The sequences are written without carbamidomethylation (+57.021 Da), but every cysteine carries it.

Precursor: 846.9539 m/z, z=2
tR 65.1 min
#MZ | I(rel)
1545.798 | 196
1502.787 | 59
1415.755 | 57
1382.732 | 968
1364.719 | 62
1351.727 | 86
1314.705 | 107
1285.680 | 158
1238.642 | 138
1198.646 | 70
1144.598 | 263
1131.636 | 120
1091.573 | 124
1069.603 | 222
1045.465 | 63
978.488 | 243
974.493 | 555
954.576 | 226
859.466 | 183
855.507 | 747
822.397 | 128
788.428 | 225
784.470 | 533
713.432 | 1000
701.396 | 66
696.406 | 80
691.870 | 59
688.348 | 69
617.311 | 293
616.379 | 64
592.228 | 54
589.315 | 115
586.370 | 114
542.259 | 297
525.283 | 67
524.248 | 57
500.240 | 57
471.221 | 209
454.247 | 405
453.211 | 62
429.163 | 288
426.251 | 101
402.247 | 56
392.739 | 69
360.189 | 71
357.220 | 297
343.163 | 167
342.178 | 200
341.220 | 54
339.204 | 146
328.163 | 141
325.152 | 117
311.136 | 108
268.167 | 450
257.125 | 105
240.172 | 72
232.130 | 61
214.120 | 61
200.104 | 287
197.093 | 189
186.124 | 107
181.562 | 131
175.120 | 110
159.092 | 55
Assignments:
y(1)	175.120
y(8)	822.397
y(10)	978.488
y(11)	1091.573
y(12)	1238.642
y(13)	1351.727
b(3)	342.178
b(3)-17	325.152
Suggested sequence: NGK(+42.01)LFLGVGSSDLSTR
Conf.: strong
Modified residues: acetylation on K3
Molecular formula: C73H121N21O25
Theoretical neutral mass: 1691.8842 Da
Matched intensity: 10%
Organism: Saccharomyces cerevisiae
Order not fixed by the main ion series: N1-K3, G7-V8, G9-T15

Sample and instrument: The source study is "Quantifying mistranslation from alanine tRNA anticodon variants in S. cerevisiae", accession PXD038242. Organism of origin: Saccharomyces cerevisiae. Proteins were digested with trypsin. Fragmentation: HCD; instrument: Orbitrap Eclipse.